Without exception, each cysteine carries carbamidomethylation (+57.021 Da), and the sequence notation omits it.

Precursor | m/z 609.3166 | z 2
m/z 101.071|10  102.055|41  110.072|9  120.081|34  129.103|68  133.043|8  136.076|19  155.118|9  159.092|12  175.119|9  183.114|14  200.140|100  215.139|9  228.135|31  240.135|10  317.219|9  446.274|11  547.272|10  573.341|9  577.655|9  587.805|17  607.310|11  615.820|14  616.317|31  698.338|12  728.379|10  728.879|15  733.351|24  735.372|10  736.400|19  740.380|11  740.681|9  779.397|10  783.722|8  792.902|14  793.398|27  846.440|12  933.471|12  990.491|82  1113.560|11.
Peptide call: NLGSLWDDLGK
How sure: secure
Chemical formula: C54H84N14O18
Theoretical neutral mass: 1216.6088 Da
Precursor error: +8.1 ppm
Share of listed intensity explained: 46%
Precursor neutral mass: 1216.619 Da
Stretches of unproven order: N1-L2, L9-K11
Labelled peaks:
  129.103 y1-H2O
  159.092 immonium W
  200.140 a2
  228.135 b2
  317.219 y3
  547.272 y5
  733.351 y6
  846.440 y7
  933.471 y8
  990.491 y9

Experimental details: Conditions of this sample: material: tempeh; extract: SDS lysate, S-Trap tryptic peptides. Proteins were cut into peptides with trypsin. Tandem mass spectra were obtained on Orbitrap Exploris 480 by means of HCD fragmentation.